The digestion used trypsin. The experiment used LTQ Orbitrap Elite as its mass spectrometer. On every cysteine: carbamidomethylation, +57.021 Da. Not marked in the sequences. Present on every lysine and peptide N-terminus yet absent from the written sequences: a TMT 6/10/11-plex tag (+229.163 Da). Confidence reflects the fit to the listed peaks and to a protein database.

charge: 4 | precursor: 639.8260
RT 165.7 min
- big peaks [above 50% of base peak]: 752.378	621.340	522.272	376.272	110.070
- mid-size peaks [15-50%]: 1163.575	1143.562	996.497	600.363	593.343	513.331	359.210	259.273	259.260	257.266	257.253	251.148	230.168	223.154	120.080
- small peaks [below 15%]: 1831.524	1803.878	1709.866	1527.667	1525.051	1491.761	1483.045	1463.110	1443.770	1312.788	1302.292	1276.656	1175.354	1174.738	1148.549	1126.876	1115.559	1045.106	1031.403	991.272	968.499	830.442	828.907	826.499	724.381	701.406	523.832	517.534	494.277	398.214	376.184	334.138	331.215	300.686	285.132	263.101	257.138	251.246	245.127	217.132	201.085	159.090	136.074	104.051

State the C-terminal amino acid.
Residue: lysine (K).

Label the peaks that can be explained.
  104.05 Imm-M
  110.07 Imm-H
  120.08 Imm-F
  136.07 Imm-Y
  201.09 int(AE)
  217.13 int(PF-CO)
  223.15 int(HL-CO)
  230.17 whole tag
  245.13 int(PF)
  251.15 int(HL)
  257.14 int(FH-CO)
  263.10 int(FD)
  285.13 int(FH)
  300.69 y3++
  331.22 a1+
  334.14 int(FDA)
  359.21 b1+
  376.18 int(LFD)
  376.27 y1+
  398.21 int(FHL)
  494.28 a2+
  513.33 y2+
  522.27 b2+
  593.34 a3+
  600.36 y3+
  621.34 b3+
  701.41 y4+
  724.38 a4+
  752.38 b4+
  830.44 y5+
  968.50 a6+
  996.50 b6+
  1143.56 b7+
  1163.58 y8+
  1276.66 y9+

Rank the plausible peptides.
#1 EYVMPFFHLFDAETSHK (confidence 0.99)

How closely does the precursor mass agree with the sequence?
The expected m/z is 639.8304, making the error -6.9 ppm.

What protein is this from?
Uncharacterized protein (MGAL_10B074225, A0A8B6G0T0), residues 44 to 60; number of other genes with the same peptide: 1.